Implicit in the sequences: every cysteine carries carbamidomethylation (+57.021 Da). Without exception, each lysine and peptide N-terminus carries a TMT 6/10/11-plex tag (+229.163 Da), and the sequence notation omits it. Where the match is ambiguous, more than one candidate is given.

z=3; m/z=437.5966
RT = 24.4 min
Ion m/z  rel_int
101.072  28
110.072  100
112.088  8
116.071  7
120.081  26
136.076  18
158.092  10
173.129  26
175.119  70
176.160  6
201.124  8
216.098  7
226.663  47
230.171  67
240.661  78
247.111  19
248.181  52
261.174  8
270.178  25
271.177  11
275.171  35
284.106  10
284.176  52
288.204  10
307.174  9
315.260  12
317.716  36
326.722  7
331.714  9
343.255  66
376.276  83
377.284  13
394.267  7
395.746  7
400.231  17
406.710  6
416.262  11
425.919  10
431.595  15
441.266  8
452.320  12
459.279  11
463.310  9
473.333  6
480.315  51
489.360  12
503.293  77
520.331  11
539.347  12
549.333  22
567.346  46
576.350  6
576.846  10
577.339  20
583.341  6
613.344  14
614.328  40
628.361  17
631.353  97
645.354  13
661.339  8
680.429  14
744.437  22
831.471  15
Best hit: LHSLQSQLR [99%]
Monoisotopic mass: 1309.7669 Da | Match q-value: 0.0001 | Organism: Rattus norvegicus | Observed mass: 1309.768 Da
Ions assigned:
| m/z | ion |
|---|---|
| 101.072 | Q immonium |
| 110.072 | H immonium |
| 112.088 | R-NH3 immonium |
| 158.092 | y1-NH3 |
| 173.129 | SL-CO internal |
| 175.119 | y1 |
| 201.124 | SL internal |
| 216.098 | QS internal |
| 230.171 | cleaved tag |
| 240.661 | b2++ |
| 271.177 | y2-NH3 |
| 275.171 | b3-H2O++ |
| 284.176 | b3++ |
| 288.204 | y2 |
| 307.174 | y5-H2O++ |
| 315.260 | a1 |
| 331.714 | b4-H2O++ |
| 343.255 | b1 |
| 395.746 | b5-H2O++ |
| 416.262 | y3 |
| 431.595 | parent-H2O+++ |
| 452.320 | a2 |
| 480.315 | b2 |
| 503.293 | y4 |
| 539.347 | a3 |
| 549.333 | b3-H2O |
| 567.346 | b3 |
| 613.344 | y5-H2O |
| 614.328 | y5-NH3 |
| 631.353 | y5 |
| 680.429 | b4 |
| 744.437 | y6 |
| 831.471 | y7 |

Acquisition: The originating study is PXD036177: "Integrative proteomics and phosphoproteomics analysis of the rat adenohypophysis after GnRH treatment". Sample origin: Rattus norvegicus. The protease here was trypsin. Mass spectrometer: Q Exactive HF. Fragmentation method: HCD.